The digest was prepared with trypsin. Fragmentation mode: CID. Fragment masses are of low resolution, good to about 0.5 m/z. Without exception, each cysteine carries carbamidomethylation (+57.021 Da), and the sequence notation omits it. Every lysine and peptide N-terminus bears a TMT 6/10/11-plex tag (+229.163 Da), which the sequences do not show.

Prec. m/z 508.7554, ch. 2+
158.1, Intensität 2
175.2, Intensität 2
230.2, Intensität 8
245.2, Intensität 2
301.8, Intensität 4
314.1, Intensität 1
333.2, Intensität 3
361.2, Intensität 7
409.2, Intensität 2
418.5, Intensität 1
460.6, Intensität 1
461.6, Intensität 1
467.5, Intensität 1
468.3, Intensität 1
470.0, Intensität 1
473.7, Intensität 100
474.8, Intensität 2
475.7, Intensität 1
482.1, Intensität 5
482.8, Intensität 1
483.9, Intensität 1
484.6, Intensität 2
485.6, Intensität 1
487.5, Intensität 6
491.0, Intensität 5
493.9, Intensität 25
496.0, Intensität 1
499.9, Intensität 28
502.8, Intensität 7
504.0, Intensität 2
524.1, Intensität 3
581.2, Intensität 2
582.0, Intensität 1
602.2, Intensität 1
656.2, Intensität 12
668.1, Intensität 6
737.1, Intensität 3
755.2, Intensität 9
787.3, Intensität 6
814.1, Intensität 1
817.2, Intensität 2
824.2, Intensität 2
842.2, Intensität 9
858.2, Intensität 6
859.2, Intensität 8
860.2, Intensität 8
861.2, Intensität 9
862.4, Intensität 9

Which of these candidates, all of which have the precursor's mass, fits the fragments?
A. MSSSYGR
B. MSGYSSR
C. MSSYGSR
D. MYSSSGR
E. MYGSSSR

The answer is E, MYGSSSR. Matched b and y ions: 5 for A, 6 for B, 6 for C, 5 for D and 8 for E.

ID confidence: 0.98
Peak identities: 175.2 [y1]; 333.2 [a1]; 361.2 [b1]; 499.9 [parent-H2O++]; 524.1 [b2]; 581.2 [b3]; 656.2 [y6]; 668.1 [b4]; 755.2 [b5]; 824.2 [b6-H2O]; 842.2 [b6]